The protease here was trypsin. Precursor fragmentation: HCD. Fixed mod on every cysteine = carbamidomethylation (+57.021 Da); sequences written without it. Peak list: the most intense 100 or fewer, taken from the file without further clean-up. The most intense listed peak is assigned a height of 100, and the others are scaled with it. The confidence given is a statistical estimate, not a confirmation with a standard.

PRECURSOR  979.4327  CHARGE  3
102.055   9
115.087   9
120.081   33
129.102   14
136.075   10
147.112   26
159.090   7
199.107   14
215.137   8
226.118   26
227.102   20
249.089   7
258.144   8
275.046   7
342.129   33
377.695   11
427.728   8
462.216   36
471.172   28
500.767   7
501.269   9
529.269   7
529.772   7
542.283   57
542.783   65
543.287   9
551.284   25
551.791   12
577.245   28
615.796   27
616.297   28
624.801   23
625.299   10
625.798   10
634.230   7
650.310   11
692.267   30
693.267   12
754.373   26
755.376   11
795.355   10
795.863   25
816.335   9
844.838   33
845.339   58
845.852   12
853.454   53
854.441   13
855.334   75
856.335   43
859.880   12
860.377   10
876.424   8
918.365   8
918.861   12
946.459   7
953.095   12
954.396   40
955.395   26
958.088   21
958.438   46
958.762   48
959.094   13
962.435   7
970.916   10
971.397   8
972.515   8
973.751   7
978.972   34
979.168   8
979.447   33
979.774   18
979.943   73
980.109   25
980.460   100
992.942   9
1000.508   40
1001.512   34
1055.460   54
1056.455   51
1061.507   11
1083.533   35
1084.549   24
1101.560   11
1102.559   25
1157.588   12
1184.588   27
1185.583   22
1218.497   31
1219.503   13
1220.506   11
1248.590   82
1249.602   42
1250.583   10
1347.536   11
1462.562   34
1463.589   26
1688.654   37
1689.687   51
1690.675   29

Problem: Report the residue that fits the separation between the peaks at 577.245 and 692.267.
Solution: Spacing 115.022 -> aspartate (D), residue mass 115.027.

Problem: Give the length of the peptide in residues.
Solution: 25 residues in total.

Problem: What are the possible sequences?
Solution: PQVTRGDVFTM(ox)PEDEYTVYDDGEEK (99%)

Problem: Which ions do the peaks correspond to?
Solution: 147.112 y1 +K | 462.216 y4 +GEE | 577.245 y5 +D | 692.267 y6 +D | 855.334 y7 +Y | 954.396 y8 +V | 1055.460 y9 +T | 1218.497 y10 +Y | 1347.536 y11 +E | 1462.562 y12 +D | 1688.654 y14 +PE | 844.838 y14 2+ | 918.365 y15 2+ +M(ox) | 226.118 b2 +PQ | 754.373 b7 | 377.695 b7 2+ | 853.454 b8 +V | 1000.508 b9 +F | 500.767 b9 2+ | 1101.560 b10 +T | 551.284 b10 2+ | 1248.590 b11 +M(ox) | 624.801 b11 2+ | 795.355 b14 2+ +PED | 859.880 b15 2+ +E | 129.102 y1-H2O | 258.144 y2-H2O | 1083.533 b10-H2O | 542.283 b10-H2O 2+ | 542.783 b10-NH3 2+ | 615.796 b11-H2O 2+ | 616.297 b11-NH3 2+ | 972.515 a9 | 958.088 precursor-CH4SO 3+ | 973.751 precursor-NH3 3+ | 199.107 int(PE-CO) | 227.102 int(PE) | 249.089 int(TM(ox)) | 342.129 int(PED) | 471.172 int(PEDE) | 634.230 int(PEDEY) | 102.055 immonium E | 120.081 immonium F | 136.075 immonium Y | 543.287 b10-NH3 2+ 13C | 625.299 b11 2+ 13C | 625.798 b11 2+ 13C2 | 693.267 y6 13C | 755.376 b7 13C | 845.339 y14 2+ 13C | 856.335 y7 13C | 860.377 b15 2+ 13C | 918.861 y15 2+ 13C | 955.395 y8 13C | 1001.512 b9 13C | 1056.455 y9 13C | 1219.503 y10 13C | 1220.506 y10 13C2 | 1249.602 b11 13C

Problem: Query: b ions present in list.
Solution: b2, b7, b8, b9, b10, b11, b14 and b15.

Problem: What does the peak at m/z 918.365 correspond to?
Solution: The ion at m/z 918.365 is y15 2+, corresponding to the last 15 residues (MPEDEYTVYDDGEEK), charge 2+.

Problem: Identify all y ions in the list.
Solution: y1, y4, y5, y6, y7, y8, y9, y10, y11, y12, y14 and y15.